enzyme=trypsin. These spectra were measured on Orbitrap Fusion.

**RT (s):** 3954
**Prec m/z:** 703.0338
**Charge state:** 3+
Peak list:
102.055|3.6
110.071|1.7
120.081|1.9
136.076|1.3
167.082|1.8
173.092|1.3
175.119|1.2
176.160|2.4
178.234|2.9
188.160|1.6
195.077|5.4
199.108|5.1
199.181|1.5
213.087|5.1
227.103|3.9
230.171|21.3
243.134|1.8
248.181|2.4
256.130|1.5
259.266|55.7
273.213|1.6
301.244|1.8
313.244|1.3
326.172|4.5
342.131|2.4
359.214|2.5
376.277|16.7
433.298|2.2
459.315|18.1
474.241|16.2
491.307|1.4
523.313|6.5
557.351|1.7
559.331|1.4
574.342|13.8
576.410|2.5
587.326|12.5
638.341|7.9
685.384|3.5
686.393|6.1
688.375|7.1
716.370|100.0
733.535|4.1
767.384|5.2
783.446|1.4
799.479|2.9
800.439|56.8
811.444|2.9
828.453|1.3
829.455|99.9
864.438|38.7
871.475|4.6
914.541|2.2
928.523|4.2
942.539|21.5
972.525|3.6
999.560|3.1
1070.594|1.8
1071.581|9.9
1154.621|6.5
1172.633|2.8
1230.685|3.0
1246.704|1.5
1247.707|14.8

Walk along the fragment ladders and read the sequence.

Converting the precursor at m/z 703.0338 (3+) to neutral mass gives 2106.080 Da.

The y-ion series, read from the C-terminus, with a start of 19.018 (water plus a proton):
y1 376.277: +357.259 = K(+229.16)
y2 523.313: +147.036 = M(+15.99)
y3 638.341: +115.028 = D
y4 767.384: +129.043 = E
y5 864.438: +97.054 = P
From the final y ion to the whole peptide (MH+): 1242.65 = a gap (residues unknown)

For the b series, read from the N-terminus and start from a proton (1.007):
b1 359.214: +358.207 = E with the terminal +229.16
b2 474.241: +115.027 = D
b3 587.326: +113.085 = L/I
b4 716.370: +129.044 = E
b5 829.455: +113.085 = L/I
b6 942.539: +113.084 = L/I
b7 1071.581: +129.042 = E
b8 1172.633: +101.052 = T

Across the two ladders, b 1172.633 to the complement of y 864.438: 71.02 = A

(+229.16)-EDLELIETAPEDM(+15.99)K(+229.16), calculated mass 2106.081 Da, is the peptide that was matched. The masses do not tell L from I, so that choice is not read from the ladders.

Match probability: 0.99
Explained peaks: y1 = 376.277, y2 = 523.313, y3 = 638.341, y4 = 767.384, y5 = 864.438, b1 = 359.214, b2 = 474.241, b3 = 587.326, b4 = 716.370, b5 = 829.455, b6 = 942.539, b7 = 1071.581, b8 = 1172.633, y2-64 = 459.315, y3-64 = 574.342, y5-64 = 800.439, y6-64 = 871.475, y7-64 = 972.525, b5-18 = 811.444, b8-18 = 1154.621, a3 = 559.331, a4 = 688.375, a6 = 914.541, int(TA) = 173.092, int(PE-28) = 199.108, int(PE) = 227.103, int(LE) = 243.134, int(PED) = 342.131, imm. E = 102.055, tag ion = 230.171